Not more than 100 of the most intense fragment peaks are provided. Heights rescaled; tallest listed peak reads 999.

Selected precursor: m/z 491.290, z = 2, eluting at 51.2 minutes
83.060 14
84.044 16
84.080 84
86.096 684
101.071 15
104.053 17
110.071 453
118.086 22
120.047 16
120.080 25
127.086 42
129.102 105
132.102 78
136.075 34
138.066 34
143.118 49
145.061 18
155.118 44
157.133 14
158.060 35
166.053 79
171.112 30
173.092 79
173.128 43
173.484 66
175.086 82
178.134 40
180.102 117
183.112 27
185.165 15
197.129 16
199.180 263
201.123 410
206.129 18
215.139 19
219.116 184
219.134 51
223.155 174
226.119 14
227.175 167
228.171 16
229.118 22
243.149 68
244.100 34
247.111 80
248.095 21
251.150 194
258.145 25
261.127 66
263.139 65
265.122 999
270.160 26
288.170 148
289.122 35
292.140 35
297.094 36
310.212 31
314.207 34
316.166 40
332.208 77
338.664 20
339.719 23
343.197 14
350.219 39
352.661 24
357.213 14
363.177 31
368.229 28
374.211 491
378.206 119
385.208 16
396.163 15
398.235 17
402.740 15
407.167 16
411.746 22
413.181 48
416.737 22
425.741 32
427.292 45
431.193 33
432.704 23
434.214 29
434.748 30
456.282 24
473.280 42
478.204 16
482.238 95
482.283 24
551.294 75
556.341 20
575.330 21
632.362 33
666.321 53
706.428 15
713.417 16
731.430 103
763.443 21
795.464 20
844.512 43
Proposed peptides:
1) HLVKDLGSL (99%)
Molecular formula: C44H76N12O13
Cleavages seen: 6 of 8
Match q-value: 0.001
Organism: Homo sapiens
Observed mass: 980.565 Da
Residues whose order the peaks leave open: K4-L6
Ions assigned: immonium L/I 86.096 | immonium H 110.071 | y(2)-H2O 201.123 | b(2) 251.150 | a(2) 223.155 | b(5)-H2O^2 288.170 | y(7) 731.430 | immonium K-NH3 84.080 | y(1) 132.102 | b(3)-H2O 332.208 | y(2) 219.134 | y(8) 844.512 | b(3) 350.219 | y(6) 632.362 | b(8)^2 425.741 | y(3)-H2O 258.145 | p-H2O^2 482.283 | int. LVKD 456.282 | b(8)-H2O^2 416.737 | b(7) 763.443 | b(5)-H2O 575.330 | y(7)-H2O 713.417 | b(6) 706.428 | y(7)-H2O^2 357.213 | int. VKD 343.197

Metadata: Taxonomy: Homo sapiens. Sample conditions: run type: fraction series; strain: SK-N-MC expressing HLA-A*02:01; material: cells; health: Ewing sarcoma; treatment: interferon gamma; dose: 100 IU/mL; time: 24 h; extract: HLA class I peptides (bb7.2 immunoprecipitation); fraction: 9. Measurement was carried out with no protease digestion. The fragmentation method was HCD, and the measurements were made on Orbitrap Fusion.